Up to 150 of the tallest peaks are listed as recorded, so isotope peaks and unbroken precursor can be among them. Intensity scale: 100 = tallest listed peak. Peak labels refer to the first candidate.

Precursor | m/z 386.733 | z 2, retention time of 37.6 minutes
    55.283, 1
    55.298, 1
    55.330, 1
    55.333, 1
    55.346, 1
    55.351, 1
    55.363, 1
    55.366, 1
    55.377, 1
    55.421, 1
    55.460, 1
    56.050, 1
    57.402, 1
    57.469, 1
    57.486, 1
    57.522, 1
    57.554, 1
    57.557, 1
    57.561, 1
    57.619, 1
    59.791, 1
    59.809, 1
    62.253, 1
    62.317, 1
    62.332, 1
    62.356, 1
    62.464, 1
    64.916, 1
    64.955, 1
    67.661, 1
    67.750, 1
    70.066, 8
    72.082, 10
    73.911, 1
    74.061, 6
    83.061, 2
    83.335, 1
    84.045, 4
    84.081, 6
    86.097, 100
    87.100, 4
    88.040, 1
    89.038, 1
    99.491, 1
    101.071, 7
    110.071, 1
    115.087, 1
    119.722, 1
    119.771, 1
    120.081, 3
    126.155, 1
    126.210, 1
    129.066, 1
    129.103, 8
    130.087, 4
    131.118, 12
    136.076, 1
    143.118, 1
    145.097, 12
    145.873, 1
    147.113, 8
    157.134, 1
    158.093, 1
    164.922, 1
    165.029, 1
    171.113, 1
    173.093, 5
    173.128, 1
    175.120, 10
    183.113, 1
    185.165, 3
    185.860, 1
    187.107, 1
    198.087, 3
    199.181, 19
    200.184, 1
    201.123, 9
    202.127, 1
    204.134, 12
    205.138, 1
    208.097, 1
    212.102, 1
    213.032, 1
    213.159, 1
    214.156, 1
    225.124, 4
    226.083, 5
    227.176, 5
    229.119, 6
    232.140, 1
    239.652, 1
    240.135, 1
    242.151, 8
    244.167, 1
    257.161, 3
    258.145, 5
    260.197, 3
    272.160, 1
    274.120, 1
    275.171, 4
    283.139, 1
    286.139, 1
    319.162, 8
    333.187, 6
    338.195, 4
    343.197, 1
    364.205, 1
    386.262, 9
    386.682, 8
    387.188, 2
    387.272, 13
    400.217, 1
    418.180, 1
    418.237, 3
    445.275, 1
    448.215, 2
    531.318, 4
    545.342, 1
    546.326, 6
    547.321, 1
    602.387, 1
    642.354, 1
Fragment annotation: 72.082 [imm. V]; 84.045 [imm. Q-NH3]; 84.081 [imm. K-NH3]; 86.097 [imm. L/I]; 87.100 [imm. L/I iso1]; 88.040 [imm. D]; 101.071 [imm. Q]; 129.103 [y1-H2O]; 130.087 [y1-NH3]; 147.113 [y1]; 185.165 [int LV-CO]; 187.107 [y2-NH3]; 204.134 [y2]; 205.138 [y2 iso1]; 213.159 [int LV]; 214.156 [a2]; 225.124 [b2-NH3]; 242.151 [b2]; 257.161 [y5-H2O(2+)]; 319.162 [y3]; 400.217 [y4-H2O]; 418.237 [y4]; 531.318 [y5]; 642.354 [y6-NH3]
Best candidate: LQLVDGK [0.98]
Modified residues: none; Molecular formula: C34H61N9O11; Theoretical neutral mass: 771.4491 Da; Share of listed intensity explained: 47%; Cleavages seen: 5 of 6; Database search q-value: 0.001; Protein match: Protein arginine methyltransferase NDUFAF7 homolog, mitochondrial (CG17726, Q9VGR2); Residues: 232-238; Stretches of unproven order: L1-Q2

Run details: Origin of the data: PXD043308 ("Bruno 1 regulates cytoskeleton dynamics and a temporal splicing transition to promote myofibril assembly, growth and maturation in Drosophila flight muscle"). This one is from Drosophila melanogaster. Experimental condition: material: flight muscle. Digestion was done with trypsin. MS/MS on Q Exactive HF, fragmentation by HCD.